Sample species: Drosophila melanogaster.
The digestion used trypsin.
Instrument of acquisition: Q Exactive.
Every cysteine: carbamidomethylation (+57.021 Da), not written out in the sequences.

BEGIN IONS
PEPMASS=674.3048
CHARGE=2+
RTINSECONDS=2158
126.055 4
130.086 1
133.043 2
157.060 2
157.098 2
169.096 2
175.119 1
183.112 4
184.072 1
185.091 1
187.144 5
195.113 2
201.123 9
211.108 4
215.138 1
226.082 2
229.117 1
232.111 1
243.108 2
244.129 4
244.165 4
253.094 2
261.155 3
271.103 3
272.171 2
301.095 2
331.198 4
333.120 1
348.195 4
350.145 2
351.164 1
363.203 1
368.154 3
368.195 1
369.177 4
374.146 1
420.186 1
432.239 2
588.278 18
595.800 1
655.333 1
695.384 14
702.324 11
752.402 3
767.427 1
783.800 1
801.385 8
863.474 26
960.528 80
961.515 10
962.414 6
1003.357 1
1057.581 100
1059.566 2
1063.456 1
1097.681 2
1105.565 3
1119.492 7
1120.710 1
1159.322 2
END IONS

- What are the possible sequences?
  1) EVGTCVNPCSPK | near certain, 99%

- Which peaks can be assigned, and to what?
  130.086 is y1-NH3+, 133.043 is imm. C(cam), 201.123 is a2+, 211.108 is b2-H2O+, 229.117 is b2+, 244.165 is y2+, 331.198 is y3+, 369.177 is b4-H2O+, 588.278 is y5+, 702.324 is y6+, 801.385 is y7+, 1119.492 is y10+
Probable second peptide in the scan: GGSSPPPAPTGPAPR [z=2] - 175.119 is y1+, 272.171 is y2+, 695.384 is y7+, 863.474 is y9+, 960.528 is y10+, 1057.581 is y11+